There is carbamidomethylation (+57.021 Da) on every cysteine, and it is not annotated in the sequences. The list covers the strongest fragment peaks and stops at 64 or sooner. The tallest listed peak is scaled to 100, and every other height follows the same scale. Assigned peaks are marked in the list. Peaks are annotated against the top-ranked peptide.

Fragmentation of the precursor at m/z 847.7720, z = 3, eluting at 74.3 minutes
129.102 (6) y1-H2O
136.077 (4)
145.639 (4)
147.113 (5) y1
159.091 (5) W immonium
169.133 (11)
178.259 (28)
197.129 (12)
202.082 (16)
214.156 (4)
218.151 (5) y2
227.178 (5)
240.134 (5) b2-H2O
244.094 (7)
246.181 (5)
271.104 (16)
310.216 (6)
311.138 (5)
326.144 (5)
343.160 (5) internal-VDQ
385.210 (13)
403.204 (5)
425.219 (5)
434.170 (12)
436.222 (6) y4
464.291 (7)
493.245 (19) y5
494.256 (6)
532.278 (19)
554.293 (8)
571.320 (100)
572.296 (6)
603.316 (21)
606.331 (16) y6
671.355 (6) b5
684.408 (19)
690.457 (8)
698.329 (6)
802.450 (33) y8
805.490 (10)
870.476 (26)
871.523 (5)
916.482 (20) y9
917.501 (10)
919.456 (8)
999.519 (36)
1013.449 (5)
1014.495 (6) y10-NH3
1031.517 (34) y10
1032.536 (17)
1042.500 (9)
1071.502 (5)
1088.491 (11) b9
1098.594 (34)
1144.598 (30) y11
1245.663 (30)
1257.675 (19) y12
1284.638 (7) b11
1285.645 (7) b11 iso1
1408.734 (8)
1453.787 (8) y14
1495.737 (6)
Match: EKQWVDQSSPVLLDNPVLGSMAK
P(correct): 0.99
Modified residues: none | Monoisotopic mass: 2540.2945 Da | Error: -0.1 ppm | Cleavages seen: 12 of 22 | From protein: Estradiol 17 beta-dehydrogenase 5 (Akr1c6, P70694) | Location: 224-246

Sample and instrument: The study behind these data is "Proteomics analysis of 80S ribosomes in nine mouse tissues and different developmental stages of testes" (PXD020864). The origin of the sample is Mus musculus. Recorded for this sample: material: liver; time: adult; extract: 80S ribosome (monosome) proteins. The peptides come from proteins digested with trypsin. Measured on Orbitrap Fusion Lumos (HCD).